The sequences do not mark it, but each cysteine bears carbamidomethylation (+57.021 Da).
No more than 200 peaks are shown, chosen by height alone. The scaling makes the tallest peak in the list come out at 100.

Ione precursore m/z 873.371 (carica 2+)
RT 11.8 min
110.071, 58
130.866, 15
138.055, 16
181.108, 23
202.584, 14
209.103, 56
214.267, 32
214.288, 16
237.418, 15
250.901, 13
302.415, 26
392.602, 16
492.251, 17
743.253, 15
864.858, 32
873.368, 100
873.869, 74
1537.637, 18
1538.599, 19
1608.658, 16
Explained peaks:
mz,ion
110.071,imm H
181.108,a2
209.103,b2
743.253,b6
864.858,precursor-NH3++
873.368,precursor++
873.869,precursor++ isotope
1537.637,y12
1608.658,y13
Best match: HADMCQSQNEELQR, probability 60%
Measured neutral mass: 1744.727 Da

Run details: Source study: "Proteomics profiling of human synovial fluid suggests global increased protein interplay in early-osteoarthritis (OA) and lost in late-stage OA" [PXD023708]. Sample origin: Homo sapiens. Recorded for this sample: material: synovial fluid; clinical group: knee osteoarthritis. The digestion used trypsin. Measured on Q Exactive HF-X (HCD).